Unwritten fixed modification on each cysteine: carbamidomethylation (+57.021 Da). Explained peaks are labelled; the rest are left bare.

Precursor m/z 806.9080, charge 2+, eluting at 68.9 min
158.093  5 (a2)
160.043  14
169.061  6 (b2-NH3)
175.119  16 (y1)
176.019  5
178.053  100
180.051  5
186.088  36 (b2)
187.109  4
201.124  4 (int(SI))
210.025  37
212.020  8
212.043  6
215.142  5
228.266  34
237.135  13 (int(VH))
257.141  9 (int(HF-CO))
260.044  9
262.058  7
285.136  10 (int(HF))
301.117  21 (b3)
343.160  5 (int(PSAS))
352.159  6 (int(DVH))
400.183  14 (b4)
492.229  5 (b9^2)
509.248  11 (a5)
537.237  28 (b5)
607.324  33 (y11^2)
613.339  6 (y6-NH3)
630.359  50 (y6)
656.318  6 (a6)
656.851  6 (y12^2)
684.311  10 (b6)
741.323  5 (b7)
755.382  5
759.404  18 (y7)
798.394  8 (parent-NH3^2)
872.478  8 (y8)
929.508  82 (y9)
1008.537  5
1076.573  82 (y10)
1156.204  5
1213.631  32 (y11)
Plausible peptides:
1) NADVHFGLEPSASIR 99%
Modifications: none | Chemical formula: C70H109N21O23 | Mass error: +0.6 ppm | Share of listed intensity explained: 68% | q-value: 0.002 | Observed mass: 1611.801 Da | Stretches of unproven order: N1-A2, P10-I14

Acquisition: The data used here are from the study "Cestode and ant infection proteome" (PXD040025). Organism of origin: Temnothorax nylanderi. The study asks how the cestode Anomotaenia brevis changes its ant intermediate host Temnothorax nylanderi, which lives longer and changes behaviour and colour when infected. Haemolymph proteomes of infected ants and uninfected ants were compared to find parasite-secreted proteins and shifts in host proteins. The digestion used trypsin. MS/MS on Q Exactive HF, fragmentation by HCD.